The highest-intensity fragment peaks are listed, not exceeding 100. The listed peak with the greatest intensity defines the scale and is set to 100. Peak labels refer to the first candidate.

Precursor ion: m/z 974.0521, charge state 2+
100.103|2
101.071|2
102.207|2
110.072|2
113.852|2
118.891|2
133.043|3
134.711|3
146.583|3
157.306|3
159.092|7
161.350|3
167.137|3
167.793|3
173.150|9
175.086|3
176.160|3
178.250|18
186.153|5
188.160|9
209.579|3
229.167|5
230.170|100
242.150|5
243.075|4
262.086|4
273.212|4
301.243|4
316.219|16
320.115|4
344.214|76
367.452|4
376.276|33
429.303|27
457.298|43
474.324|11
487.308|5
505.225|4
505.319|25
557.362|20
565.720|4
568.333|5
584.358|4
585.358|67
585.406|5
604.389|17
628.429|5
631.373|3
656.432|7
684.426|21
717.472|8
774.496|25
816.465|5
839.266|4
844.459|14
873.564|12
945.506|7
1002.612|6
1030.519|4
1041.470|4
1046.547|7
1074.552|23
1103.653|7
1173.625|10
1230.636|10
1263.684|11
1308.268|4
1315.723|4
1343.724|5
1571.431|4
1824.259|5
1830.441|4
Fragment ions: imm. Q = 101.071 | imm. C(cam) = 133.043 | tag ion = 230.170 | internal LQ = 242.150 | internal C[+57.0215]T = 262.086 | a1 = 316.219 | b1 = 344.214 | y1 = 376.276 | a2 = 429.303 | b2 = 457.298 | y2-H2O = 487.308 | y2 = 505.319 | a3 = 557.362 | b3-NH3 = 568.333 | b3 = 585.358 | y3 = 604.389 | a4 = 656.432 | b4 = 684.426 | y4 = 717.472 | y5 = 774.496 | a5 = 816.465 | b5 = 844.459 | y6 = 873.564 | b6 = 945.506 | y7 = 1002.612 | a7 = 1046.547 | b7 = 1074.552 | y8 = 1103.653 | b8 = 1173.625 | b9 = 1230.636 | y9 = 1263.684 | a10 = 1315.723 | b10 = 1343.724
Match: [+229.1629]-NLQVC[+57.0215]TEVGLVEK[+229.1629] - firm, 99%
Calculated mass: 1946.0912 Da
Mass error: -0.8 ppm
Bonds covered: 12 of 12
Protein: Lipopolysaccharide-responsive and beige-like anchor protein (LRBA, P50851)
Taxon: Homo sapiens

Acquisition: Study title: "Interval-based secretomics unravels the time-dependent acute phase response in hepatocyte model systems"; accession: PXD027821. The sample under study is from Homo sapiens. Digested with trypsin. The instrument in this experiment was Q Exactive.